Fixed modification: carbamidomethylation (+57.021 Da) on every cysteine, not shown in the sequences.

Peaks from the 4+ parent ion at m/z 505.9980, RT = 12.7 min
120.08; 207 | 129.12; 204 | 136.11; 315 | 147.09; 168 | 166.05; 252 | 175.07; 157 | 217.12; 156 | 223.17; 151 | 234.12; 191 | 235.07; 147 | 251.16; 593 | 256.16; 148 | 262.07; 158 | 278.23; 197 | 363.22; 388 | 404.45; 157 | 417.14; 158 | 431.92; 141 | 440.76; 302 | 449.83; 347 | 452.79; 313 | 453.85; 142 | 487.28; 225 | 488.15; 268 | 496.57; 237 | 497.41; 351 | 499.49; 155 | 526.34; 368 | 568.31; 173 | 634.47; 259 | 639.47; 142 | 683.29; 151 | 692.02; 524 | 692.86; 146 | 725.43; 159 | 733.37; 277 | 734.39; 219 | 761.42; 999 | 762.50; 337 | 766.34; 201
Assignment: VRPNEENNKDADLYTSR - 0.99
PTMs: none
Chemical formula: C83H133N27O32
Calculated mass: 2019.9610 Da
Error: +0.9 ppm
Explained intensity: 31%
Bond coverage: 9 of 16
Neutral mass: 2019.963 Da
Order not shown by the fragments: V1-R2, P3-N4, N7-A11
Ions assigned: {"136.11": "Y immonium", "175.07": "y1", "234.12": "b4²⁺", "256.16": "b2", "262.07": "y2", "363.22": "y3", "499.49": "b13³⁺", "526.34": "y4", "568.31": "a5", "634.47": "b11²⁺", "639.47": "y5", "692.02": "b12²⁺", "725.43": "b6"}

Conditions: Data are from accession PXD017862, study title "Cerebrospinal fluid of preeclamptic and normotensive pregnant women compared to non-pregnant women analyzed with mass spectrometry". organism=Homo sapiens. CSF (1 mL) taken before anesthetic administration, centrifuged within one hour, stored at -80 °C; label-free LC-MS/MS on an Orbitrap Fusion Lumos. Recorded for this sample: material: cerebrospinal fluid; clinical group: preeclampsia. Enzymatic digestion was performed using trypsin. Spectra were acquired on Orbitrap Fusion Lumos. Fragments were measured at unit resolution, so match them within 0.5 m/z.